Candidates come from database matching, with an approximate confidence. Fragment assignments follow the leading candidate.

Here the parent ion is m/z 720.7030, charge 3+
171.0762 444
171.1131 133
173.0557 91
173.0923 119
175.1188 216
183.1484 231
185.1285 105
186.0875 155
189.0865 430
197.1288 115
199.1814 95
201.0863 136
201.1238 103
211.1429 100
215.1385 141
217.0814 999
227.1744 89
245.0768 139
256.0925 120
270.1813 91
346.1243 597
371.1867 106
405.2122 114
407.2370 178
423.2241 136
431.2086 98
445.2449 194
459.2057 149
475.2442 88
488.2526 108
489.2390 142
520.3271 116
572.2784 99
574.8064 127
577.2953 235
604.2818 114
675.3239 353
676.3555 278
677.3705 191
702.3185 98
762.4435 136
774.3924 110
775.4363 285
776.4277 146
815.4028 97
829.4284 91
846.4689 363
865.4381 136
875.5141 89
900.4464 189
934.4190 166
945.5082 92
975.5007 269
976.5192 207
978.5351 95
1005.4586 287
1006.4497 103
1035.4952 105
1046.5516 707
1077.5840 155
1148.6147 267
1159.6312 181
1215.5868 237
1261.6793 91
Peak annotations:
- y1, 175.1188
- y7-NH3^2, 459.2057
- y3, 475.2442
- y4, 604.2818
- y5, 675.3239
- b7-NH3, 702.3185
- y6, 774.3924
- b8-NH3, 815.4028
- y7, 934.4190
- b9, 945.5082
- y8, 1005.4586
- y10, 1215.5868
Best match: YDGNLGVILPIAC[Carbamidomethyl]VAEWNR
Probability: 90%
Close rivals: -
Modifications: carbamidomethylation on C13 | Formula: C97H150N26O28S | Theoretical neutral mass: 2159.0834 Da | Mass error: +1.8 ppm | Intensity explained: 16% | Backbone bonds with an ion: 8 of 18 | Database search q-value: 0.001 | Source protein: N-carbamoyl-L-amino-acid amidohydrolase (Rmet_3443, Q1LHR1) | Order taken from the database: Y1-L9, P10-I11, W17-N18

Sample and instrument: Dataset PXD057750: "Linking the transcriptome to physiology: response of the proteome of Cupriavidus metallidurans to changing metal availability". The sample originates from Cupriavidus metallidurans CH34. Recorded for this sample: medium: Tris-buffered mineral salt medium with sodium gluconate. Digest: trypsin. Data were collected with HCD fragmentation on Orbitrap Exploris 480.